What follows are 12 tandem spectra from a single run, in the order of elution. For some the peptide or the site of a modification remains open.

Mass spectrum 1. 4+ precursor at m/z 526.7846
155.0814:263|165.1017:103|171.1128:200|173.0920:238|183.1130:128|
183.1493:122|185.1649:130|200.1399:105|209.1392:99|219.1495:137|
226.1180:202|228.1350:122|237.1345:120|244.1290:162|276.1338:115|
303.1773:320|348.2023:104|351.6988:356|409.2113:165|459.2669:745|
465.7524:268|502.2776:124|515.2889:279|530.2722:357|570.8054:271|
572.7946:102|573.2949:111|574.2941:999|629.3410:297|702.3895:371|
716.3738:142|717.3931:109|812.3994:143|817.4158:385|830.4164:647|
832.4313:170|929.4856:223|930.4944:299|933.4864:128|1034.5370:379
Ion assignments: 171.1128 [int(VA)], 173.0920 [a2+], 200.1399 [int(VQ-CO)], 209.1392 [int(HV-CO)], 228.1350 [int(VQ)], 237.1345 [int(HV)], 244.1290 [int(DK)], 303.1773 [y3+], 348.2023 [int(PIH)], 351.6988 [y7++], 409.2113 [y8++], 459.2669 [y5+], 465.7524 [y9++], 515.2889 [y10++], 530.2722 [b5-H2O+], 570.8054 [y11-NH3++], 574.2941 [y6+], 629.3410 [b6-H2O+], 702.3895 [y7+], 716.3738 [b7-H2O+], 817.4158 [y8+], 830.4164 [b8-H2O+], 929.4856 [b9-H2O+], 930.4944 [y9+]
Proposed peptide: EAPIHVSNVQVLDKN(deam)GVAGR (very likely)
Calculated monoisotopic mass: 2103.1073 Da | Explained intensity: 75% | Backbone bonds with an ion: 7 of 19 | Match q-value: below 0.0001

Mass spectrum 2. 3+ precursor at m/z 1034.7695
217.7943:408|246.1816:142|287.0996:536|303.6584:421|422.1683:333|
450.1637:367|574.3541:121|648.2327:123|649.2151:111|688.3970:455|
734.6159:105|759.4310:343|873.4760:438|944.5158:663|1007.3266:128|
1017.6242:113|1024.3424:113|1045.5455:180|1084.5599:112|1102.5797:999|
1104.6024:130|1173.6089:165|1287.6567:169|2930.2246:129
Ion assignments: 246.1816 [y2+], 287.0996 [b3+], 422.1683 [a4+], 450.1637 [b4+], 574.3541 [y5+], 648.2327 [b6-H2O+], 649.2151 [b6-NH3+], 688.3970 [y6+], 759.4310 [y7+], 873.4760 [y8+], 944.5158 [y9+], 1007.3266 [b10-NH3+], 1024.3424 [b10+], 1045.5455 [y10+], 1084.5599 [y11-H2O+], 1102.5797 [y11+], 1173.6089 [y12+], 1287.6567 [y13+], 2930.2246 [y29+]
Proposed peptide: N(deam)GNYDTGDDASDETASNSNAGTANANSQIVK (likely) / NGN(deam)YDTGDDASDETASNSNAGTANANSQIVK (long shot)
Positional isomers that this scan does not fully resolve.

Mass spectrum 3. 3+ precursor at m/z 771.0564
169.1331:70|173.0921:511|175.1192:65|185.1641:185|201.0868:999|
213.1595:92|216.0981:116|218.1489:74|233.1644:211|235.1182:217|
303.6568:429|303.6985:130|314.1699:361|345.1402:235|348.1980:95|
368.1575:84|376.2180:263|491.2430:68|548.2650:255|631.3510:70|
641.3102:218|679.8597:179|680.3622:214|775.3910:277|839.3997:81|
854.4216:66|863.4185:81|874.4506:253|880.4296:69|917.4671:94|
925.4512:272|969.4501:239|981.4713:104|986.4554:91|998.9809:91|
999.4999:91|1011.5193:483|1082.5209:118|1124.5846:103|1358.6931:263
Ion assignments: 173.0921 [a2+], 201.0868 [b2+], 216.0981 [int(SQ)], 218.1489 [y2+], 235.1182 [int(PH)], 314.1699 [b3+], 345.1402 [int(SQE)], 376.2180 [y4+], 491.2430 [y5+], 548.2650 [b5+], 641.3102 [b11-H2O++], 679.8597 [y13++], 680.3622 [y13++ M+1], 775.3910 [y8+], 874.4506 [y9+], 925.4512 [y17++], 998.9809 [y18++], 1011.5193 [y10+], 1082.5209 [b20++], 1124.5846 [y11+], 1358.6931 [y13+]
Proposed peptide: AELFSQEFPHIHVVQGDGTAK via the M+1 peak (near certain)
Calculated monoisotopic mass: 2309.1440 Da | Explained intensity: 70% | Backbone bonds with an ion: 13 of 20 | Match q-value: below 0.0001

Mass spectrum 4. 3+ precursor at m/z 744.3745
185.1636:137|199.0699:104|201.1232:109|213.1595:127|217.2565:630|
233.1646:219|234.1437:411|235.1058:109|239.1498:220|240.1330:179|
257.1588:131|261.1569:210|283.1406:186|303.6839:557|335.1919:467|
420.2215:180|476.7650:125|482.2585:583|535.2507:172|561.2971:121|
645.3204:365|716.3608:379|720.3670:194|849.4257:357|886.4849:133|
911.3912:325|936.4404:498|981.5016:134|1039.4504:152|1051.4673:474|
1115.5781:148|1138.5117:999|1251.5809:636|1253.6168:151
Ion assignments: 201.1232 [int(LS)], 233.1646 [int(FI-CO)], 234.1437 [y2+], 235.1058 [int(YA)], 239.1498 [b2-H2O+], 240.1330 [b2-NH3+], 257.1588 [b2+], 261.1569 [int(FI)], 335.1919 [y3+], 420.2215 [b3+], 482.2585 [y4+], 535.2507 [b4+], 645.3204 [y5+], 716.3608 [y6+], 720.3670 [b6+], 849.4257 [b7-H2O+], 936.4404 [y8+], 1051.4673 [y9+], 1138.5117 [y10+], 1251.5809 [y11+]
Proposed peptide: KQYN(deam)GKFILSDGYAYFTSK (very likely)
Calculated monoisotopic mass: 2230.0946 Da | Explained intensity: 69% | Backbone bonds with an ion: 13 of 18

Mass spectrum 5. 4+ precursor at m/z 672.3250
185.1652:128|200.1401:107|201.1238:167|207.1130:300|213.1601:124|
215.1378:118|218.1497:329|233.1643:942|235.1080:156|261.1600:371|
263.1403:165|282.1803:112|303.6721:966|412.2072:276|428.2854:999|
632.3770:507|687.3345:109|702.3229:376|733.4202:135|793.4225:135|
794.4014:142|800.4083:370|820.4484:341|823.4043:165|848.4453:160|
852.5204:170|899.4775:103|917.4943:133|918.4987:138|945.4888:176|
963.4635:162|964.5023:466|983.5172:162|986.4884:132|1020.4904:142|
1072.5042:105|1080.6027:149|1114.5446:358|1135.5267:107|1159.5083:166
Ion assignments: 200.1401 [y2-H2O+], 201.1238 [y2-NH3+], 218.1497 [y2+], 233.1643 [a2+], 261.1600 [b2+], 282.1803 [int(PLA)], 428.2854 [y4+], 632.3770 [y6+], 733.4202 [y7+], 848.4453 [y8+], 963.4635 [y9+], 1020.4904 [y10+], 1135.5267 [y11+]
Proposed peptide: FITVSNHYPYQSLDGDDTGFPLAK via the M+1 peak (likely) / FITVSN(deam)HYPYQSLDGDDTGFPLAK (long shot)
Deamidation and a 13C precursor both add about 1 Da.

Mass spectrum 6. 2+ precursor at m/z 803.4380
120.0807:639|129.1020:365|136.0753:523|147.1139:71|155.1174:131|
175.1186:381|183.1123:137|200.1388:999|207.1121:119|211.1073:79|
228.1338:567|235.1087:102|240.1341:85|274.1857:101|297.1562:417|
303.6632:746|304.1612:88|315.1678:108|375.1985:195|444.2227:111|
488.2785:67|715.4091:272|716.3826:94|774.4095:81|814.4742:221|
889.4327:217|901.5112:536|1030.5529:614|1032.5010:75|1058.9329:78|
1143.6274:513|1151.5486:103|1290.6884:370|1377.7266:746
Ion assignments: 120.0807 [Imm-F], 175.1186 [y1+], 200.1388 [a2+], 207.1121 [int(SF-CO)], 211.1073 [b2-NH3+], 228.1338 [b2+], 235.1087 [int(SF)], 297.1562 [b3-H2O+], 304.1612 [y2+], 315.1678 [b3+], 375.1985 [y3+], 444.2227 [b4-H2O+], 488.2785 [y4+], 715.4091 [y6+], 814.4742 [y7+], 901.5112 [y8+], 1030.5529 [y9+], 1143.6274 [y10+], 1290.6884 [y11+], 1377.7266 [y12+]
Proposed peptide: NISFLESVQVLAER via the M+1 peak (near certain)
Calculated monoisotopic mass: 1603.8570 Da | Explained intensity: 72% | Backbone bonds with an ion: 11 of 13 | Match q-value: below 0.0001

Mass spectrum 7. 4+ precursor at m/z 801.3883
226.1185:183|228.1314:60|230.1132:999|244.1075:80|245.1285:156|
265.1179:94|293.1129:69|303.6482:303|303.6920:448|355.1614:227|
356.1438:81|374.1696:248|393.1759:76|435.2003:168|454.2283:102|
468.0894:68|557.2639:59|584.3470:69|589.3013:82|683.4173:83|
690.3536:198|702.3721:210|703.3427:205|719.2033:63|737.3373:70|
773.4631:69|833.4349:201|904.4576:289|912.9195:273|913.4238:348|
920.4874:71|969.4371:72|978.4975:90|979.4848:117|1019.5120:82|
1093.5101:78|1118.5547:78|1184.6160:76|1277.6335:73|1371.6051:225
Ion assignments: 355.1614 [int(PQE)], 374.1696 [int(PFE)], 454.2283 [int(EVPQ)], 557.2639 [y5-NH3+], 703.3427 [y6+], 833.4349 [b7+], 904.4576 [b8+], 912.9195 [y15++], 913.4238 [y15++ M+1], 978.4975 [y8+], 1093.5101 [y9+], 1277.6335 [b11+], 1371.6051 [y11+]
Proposed peptide: KALNWGYAPFEVPQEVYDDFKENVADR via the M+2 peak (very likely)
Calculated monoisotopic mass: 3199.5251 Da | Explained intensity: 37% | Backbone bonds with an ion: 8 of 26 | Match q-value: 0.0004

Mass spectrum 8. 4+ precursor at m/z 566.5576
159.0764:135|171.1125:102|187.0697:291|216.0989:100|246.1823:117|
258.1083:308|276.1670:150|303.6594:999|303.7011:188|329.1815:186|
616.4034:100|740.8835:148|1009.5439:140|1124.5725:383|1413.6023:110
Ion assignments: nothing assigned
Proposed peptide: not identified

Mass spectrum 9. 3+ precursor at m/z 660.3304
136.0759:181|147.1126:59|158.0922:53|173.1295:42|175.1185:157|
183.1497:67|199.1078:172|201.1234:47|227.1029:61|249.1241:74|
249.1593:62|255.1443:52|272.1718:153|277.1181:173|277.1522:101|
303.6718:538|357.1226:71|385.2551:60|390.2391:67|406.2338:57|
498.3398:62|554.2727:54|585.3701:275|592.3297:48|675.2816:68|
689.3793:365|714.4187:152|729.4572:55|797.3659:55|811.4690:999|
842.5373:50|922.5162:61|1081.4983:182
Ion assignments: 158.0922 [y1-NH3+], 173.1295 [int(SL-CO)], 175.1185 [y1+], 199.1078 [int(PE-CO)], 201.1234 [int(SL)], 227.1029 [int(PE)], 249.1241 [int(FE-CO)], 255.1443 [y2-NH3+], 272.1718 [y2+], 277.1181 [int(FE)], 357.1226 [b3-H2O+], 385.2551 [y3+], 406.2338 [y7++], 498.3398 [y4+], 585.3701 [y5+], 675.2816 [b6-NH3+], 714.4187 [y6+], 811.4690 [y7+]
Proposed peptide: EMNFGIFEAQPESLLPR via the M+1 peak (very likely)
Calculated monoisotopic mass: 1976.9666 Da | Explained intensity: 58% | Backbone bonds with an ion: 7 of 16 | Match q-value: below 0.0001

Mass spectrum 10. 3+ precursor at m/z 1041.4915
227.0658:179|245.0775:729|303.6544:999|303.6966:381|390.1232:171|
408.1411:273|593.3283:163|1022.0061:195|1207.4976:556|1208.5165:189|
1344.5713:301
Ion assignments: 227.0658 [b2-H2O+], 245.0775 [b2+], 390.1232 [b3-H2O+], 408.1411 [b3+], 1022.0061 [y18++], 1207.4976 [y11+], 1344.5713 [y12+]
Proposed peptide: EDYINDTDIPVLYLLHGMGGNENSWQK via the M+1 peak (toss-up)

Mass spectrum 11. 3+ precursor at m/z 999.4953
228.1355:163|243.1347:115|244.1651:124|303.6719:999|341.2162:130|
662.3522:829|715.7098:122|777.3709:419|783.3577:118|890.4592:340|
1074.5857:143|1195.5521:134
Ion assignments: 243.1347 [int(EL)], 662.3522 [y6+], 777.3709 [y7+], 890.4592 [y8+], 1074.5857 [y10+]
Proposed peptide: M(ox)GSTAVDMIKNDSELELAALLDPFAAEK via the M+1 peak (long shot) / MGSTAVDM(ox)IKNDSELELAALLDPFAAEK via the M+1 peak (long shot)
Positional isomers that this scan does not fully resolve.

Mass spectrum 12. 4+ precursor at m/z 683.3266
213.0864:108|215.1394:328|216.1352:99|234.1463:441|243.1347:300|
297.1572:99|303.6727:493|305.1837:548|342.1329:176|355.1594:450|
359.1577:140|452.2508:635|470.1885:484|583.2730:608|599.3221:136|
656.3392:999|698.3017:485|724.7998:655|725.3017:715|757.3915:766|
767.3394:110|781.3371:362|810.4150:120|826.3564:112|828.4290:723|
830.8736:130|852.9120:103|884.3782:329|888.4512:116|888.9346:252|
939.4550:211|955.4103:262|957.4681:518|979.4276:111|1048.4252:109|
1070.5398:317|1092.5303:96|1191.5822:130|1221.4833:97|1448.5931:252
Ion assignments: 213.0864 [b2+], 215.1394 [int(EI-CO)], 216.1352 [y2-H2O+], 234.1463 [y2+], 243.1347 [int(EI)], 305.1837 [y3+], 342.1329 [b3+], 355.1594 [int(PEQ)], 359.1577 [int(EATG)], 452.2508 [y4+], 470.1885 [b4+], 583.2730 [b5+], 599.3221 [y5+], 656.3392 [y6+], 698.3017 [b6+], 757.3915 [y7+], 810.4150 [y8-H2O+], 828.4290 [y8+], 852.9120 [y16++], 884.3782 [b7+], 888.4512 [y17++], 939.4550 [y9-H2O+], 955.4103 [b8+], 957.4681 [y9+], 1070.5398 [y10+], 1448.5931 [b13+]
Proposed peptide: DPEQIDWAADGVEIVLEATGFFASK with a sodium ion in place of a proton (+21.982 Da) (unlocalised) (very likely)

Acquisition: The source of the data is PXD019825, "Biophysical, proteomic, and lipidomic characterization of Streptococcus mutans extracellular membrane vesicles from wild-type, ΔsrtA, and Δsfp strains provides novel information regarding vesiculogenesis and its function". Taxonomy: Streptococcus mutans serotype C. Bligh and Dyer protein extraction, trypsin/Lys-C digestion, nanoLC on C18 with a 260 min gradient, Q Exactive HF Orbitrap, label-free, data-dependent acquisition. The sample: material: cytoplasmic membrane; medium: Terleckyj defined medium; genotype: wild type. Digestion was done with trypsin. Data were collected on Q Exactive HF.